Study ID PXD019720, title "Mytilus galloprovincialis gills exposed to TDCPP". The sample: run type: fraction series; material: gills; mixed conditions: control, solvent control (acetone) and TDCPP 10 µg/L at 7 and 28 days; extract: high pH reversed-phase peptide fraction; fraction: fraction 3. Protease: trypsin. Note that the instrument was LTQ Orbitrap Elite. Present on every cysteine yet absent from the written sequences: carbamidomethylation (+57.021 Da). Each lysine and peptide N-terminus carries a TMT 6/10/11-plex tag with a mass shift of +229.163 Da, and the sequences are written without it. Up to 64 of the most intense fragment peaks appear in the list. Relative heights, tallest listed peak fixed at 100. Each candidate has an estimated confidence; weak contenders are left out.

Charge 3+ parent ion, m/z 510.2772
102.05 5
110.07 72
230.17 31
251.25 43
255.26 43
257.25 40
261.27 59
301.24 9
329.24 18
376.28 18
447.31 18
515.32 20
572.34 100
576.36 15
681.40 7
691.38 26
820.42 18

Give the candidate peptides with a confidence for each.
  VWGHEDEAK (prob. 0.99)

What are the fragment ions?
102.05 Imm-E; 110.07 Imm-H; 230.17 tag ion; 301.24 a_1; 329.24 b_1; 376.28 y_1; 447.31 y_2; 515.32 b_2; 572.34 b_3; 576.36 y_3; 691.38 y_4; 820.42 y_5

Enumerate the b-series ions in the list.
b1, b2 and b3.

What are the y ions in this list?
y1, y2, y3, y4 and y5.